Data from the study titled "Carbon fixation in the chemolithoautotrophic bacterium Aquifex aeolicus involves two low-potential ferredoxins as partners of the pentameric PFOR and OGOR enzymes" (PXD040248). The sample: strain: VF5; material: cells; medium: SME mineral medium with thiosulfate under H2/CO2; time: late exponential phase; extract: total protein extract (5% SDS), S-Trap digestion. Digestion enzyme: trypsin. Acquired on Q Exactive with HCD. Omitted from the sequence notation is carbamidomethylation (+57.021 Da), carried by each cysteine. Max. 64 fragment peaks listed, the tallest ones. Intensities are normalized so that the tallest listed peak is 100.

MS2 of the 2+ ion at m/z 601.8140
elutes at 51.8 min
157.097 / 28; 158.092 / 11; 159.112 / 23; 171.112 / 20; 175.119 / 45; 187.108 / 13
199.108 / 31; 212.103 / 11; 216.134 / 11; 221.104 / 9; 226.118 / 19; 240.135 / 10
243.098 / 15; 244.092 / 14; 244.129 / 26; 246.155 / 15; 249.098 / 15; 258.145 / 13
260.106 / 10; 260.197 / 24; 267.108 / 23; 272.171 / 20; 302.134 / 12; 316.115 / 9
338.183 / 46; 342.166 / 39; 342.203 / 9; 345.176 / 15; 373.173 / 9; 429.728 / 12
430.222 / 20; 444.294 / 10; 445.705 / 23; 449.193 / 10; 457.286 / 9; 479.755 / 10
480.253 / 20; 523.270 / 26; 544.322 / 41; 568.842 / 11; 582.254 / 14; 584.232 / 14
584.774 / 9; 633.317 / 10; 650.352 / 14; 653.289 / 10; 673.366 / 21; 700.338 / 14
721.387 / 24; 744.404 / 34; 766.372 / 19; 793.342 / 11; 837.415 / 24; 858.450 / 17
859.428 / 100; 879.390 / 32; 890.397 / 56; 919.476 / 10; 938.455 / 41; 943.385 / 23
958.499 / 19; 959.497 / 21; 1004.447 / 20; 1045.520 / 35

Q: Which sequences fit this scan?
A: SGVTHAFLNEK
Posterior probability: 0.98

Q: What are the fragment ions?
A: 650.352 is y(5), 721.387 is y(6), 858.450 is y(7), 429.728 is y(7) 2+, 959.497 is y(8), 480.253 is y(8) 2+, 244.129 is b(3), 345.176 is b(4), 700.338 is b(7), 258.145 is y(2)-H2O, 373.173 is y(3)-NH3, 633.317 is y(5)-NH3, 226.118 is b(3)-H2O, 216.134 is a(3)

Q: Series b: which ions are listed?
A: b3, b4 and b7.

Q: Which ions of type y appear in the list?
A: y5, y6, y7 and y8.

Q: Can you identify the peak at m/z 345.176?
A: The peak at m/z 345.176 is assigned to b(4), which represents the first 4 residues (SGVT), charge 1+.

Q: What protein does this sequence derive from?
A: Putative carboxymethylenebutenolidase (aq_1997, O67802), residues 195 to 205.